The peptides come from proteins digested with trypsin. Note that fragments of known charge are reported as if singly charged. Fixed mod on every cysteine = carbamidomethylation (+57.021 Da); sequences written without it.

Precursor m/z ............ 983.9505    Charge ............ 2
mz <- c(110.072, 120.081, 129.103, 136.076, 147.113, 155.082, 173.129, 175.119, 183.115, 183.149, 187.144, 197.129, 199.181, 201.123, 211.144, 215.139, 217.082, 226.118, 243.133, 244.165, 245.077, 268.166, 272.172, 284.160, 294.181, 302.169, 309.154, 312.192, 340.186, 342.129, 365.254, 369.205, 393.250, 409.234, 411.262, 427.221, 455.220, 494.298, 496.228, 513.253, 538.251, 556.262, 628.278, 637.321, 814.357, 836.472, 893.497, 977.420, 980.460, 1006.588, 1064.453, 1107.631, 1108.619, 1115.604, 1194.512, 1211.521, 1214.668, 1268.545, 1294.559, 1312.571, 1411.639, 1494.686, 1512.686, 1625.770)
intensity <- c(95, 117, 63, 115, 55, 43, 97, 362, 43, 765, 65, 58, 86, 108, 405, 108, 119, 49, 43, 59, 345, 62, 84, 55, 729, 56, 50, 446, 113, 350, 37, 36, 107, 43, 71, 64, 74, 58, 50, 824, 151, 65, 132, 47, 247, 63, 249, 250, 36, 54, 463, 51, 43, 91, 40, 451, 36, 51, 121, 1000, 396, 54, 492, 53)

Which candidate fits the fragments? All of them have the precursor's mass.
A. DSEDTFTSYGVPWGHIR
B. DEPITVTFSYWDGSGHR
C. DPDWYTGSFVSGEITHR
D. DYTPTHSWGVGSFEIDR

Candidate B. Counting the matched b and y ions gives 1 for A, 14 for B, 2 for C and 1 for D.

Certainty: very strong
Ions assigned: {"imm H": 110.07, "imm F": 120.08, "imm Y": 136.08, "int. TV-CO": 173.13, "y1": 175.12, "int. TV-H2O": 183.12, "int. PI-CO": 183.15, "int. IT-CO": 187.14, "int. IT-H2O": 197.13, "int. TV": 201.12, "int. PI": 211.14, "int. IT": 215.14, "a2": 217.08, "b2": 245.08, "int. TVT-H2O": 284.16, "int. PIT-H2O": 294.18, "int. TVT": 302.17, "int. PIT": 312.19, "int. EPI": 340.19, "b3": 342.13, "int. PITV": 411.26, "y5-NH3": 496.23, "y5": 513.25, "b5-H2O": 538.25, "b5": 556.26, "y6": 628.28, "b6-H2O": 637.32, "y7": 814.36, "y8": 977.42, "y9": 1064.45, "y10": 1211.52, "y11-H2O": 1294.56, "y11": 1312.57, "y12": 1411.64, "y13-H2O": 1494.69, "y13": 1512.69, "y14": 1625.77}